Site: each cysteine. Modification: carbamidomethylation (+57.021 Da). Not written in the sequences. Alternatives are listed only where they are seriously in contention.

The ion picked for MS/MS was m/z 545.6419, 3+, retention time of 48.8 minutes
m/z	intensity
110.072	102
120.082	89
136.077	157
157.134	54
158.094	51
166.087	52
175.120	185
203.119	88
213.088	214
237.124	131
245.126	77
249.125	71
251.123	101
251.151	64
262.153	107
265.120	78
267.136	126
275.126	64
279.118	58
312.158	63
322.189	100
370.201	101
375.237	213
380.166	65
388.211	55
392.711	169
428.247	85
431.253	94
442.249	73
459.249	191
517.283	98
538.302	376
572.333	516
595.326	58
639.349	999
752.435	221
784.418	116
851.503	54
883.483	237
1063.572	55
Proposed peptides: {"ALHHIPDVITYLSR": "99%"}
Elemental formula: C75H119N21O20; Calculated monoisotopic mass: 1633.8940 Da; Mass error: +6.0 ppm; Backbone bonds with an ion: 10 of 13; From protein: Squalene synthase (FDFT1, P37268); Position in protein: 266-279; Precursor neutral mass: 1633.904 Da
Fragment annotation:
110.072	102	imm. H
120.082	89	unassigned
136.077	157	imm. Y
157.134	54	a2
158.094	51	y1-NH3
166.087	52	unassigned
175.120	185	y1
203.119	88	unassigned
213.088	214	internal-PD
237.124	131	internal-TY-CO
245.126	77	y2-NH3
249.125	71	unassigned
251.123	101	unassigned
251.151	64	internal-LH
262.153	107	y2
265.120	78	internal-TY
267.136	126	unassigned
275.126	64	internal-HH
279.118	58	unassigned
312.158	63	internal-PDV
322.189	100	b3
370.201	101	unassigned
375.237	213	y3
380.166	65	unassigned
388.211	55	internal-LHH
392.711	169	b7 2+
428.247	85	unassigned
431.253	94	a4
442.249	73	b8 2+
459.249	191	b4
517.283	98	unassigned
538.302	376	y4
572.333	516	b5
595.326	58	unassigned
639.349	999	y5
752.435	221	y6
784.418	116	b7
851.503	54	y7
883.483	237	b8
1063.572	55	unassigned

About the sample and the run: This one is from Homo sapiens. Fragmentation | HCD.